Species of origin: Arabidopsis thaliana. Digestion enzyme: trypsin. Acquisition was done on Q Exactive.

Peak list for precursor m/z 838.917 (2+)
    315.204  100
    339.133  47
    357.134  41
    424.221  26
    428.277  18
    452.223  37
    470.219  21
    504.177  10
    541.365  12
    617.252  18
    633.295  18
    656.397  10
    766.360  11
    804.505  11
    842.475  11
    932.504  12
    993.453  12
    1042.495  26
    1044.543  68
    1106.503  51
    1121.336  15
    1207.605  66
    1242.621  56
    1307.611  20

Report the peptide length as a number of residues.
It contains 15 residues.

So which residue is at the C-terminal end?
Residue: lysine (K).

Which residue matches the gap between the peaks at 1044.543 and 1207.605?
Observed difference: 163.062. Matching residue: tyrosine (Y). Residue mass: 163.063.

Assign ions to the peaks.
315.20 [y3], 541.37 [y5], 656.40 [y6], 842.48 [y7], 1044.54 [y9], 1207.61 [y10], 357.13 [b4], 470.22 [b5], 633.30 [b6], 339.13 [b4-H2O], 452.22 [b5-H2O]

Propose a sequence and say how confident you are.
[Gln->pyro-Glu]-QTGSLYSDWDLLPAK (confidence 0.99)

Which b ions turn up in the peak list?
b4, b5 and b6.

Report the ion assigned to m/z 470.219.
The peak at m/z 470.219 belongs to b5, i.e. the first 5 residues (QTGSL), charge 1+.

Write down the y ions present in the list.
y3, y5, y6, y7, y9 and y10.

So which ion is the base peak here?
The peak at m/z 315.204 is the ion y3, which here means the last 3 residues (PAK), charge 1+.